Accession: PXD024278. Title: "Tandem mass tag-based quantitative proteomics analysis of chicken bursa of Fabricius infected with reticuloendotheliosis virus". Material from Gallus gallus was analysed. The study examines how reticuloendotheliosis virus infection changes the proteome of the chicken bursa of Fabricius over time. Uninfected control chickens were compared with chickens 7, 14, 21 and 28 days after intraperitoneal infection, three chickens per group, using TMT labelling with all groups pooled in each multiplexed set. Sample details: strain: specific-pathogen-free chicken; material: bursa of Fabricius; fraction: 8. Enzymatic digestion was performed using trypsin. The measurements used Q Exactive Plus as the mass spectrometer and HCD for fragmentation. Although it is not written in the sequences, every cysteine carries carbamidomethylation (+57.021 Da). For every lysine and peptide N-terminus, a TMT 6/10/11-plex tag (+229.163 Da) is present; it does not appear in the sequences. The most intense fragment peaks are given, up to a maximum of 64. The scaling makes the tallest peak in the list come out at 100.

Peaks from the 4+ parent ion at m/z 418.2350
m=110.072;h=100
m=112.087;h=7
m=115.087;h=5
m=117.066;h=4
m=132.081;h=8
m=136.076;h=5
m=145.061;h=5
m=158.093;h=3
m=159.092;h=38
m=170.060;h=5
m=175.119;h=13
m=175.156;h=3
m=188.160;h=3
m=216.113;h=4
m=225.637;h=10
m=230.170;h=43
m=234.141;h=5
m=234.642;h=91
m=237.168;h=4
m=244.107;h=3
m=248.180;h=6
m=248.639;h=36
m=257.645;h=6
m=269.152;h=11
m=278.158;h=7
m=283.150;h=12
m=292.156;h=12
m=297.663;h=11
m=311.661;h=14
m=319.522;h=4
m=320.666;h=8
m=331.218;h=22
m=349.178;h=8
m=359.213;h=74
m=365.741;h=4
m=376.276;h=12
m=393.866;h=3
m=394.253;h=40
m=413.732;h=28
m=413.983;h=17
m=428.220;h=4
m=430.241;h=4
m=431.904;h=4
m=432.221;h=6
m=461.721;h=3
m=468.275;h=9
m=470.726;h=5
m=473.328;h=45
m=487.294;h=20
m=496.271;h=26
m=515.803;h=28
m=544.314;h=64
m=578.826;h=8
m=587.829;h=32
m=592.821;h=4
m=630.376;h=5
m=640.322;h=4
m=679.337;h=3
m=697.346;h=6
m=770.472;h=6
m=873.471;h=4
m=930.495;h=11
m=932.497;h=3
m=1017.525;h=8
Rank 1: EHSGGWGTRPK (secure)
Mass error: +0.4 ppm | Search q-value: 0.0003 | Species: Gallus gallus
Fragment annotation: 110.072 (immonium H), 359.213 (b_1+), 544.314 (y_8++), 473.328 (y_2+), 230.170 (cleaved tag), 394.253 (y_5++), 159.092 (immonium W), 248.639 (b_2++), 587.829 (y_9++), 515.803 (y_7++), 413.732 (p-H2O++++), 496.271 (b_2+), 331.218 (a_1+), 487.294 (y_6++), 413.983 (p-H2O++++ isotope), 311.661 (b_4-H2O++), 376.276 (y_1+), 292.156 (b_3++), 283.150 (b_3-H2O++), 468.275 (a_2+), 578.826 (y_9-H2O++), 349.178 (b_5++), 320.666 (b_4++), 112.087 (immonium R-NH3), 432.221 (b_10+++), 770.472 (y_5-NH3+), 697.346 (b_5+), 145.061 (internal SG), 470.726 (b_7++), 237.168 (y_2++), 216.113 (internal GW-CO), 640.322 (b_4+), 365.741 (y_4++), 117.066 (internal SG-CO), 461.721 (b_7-H2O++), 244.107 (internal GW), 679.337 (b_5-H2O+)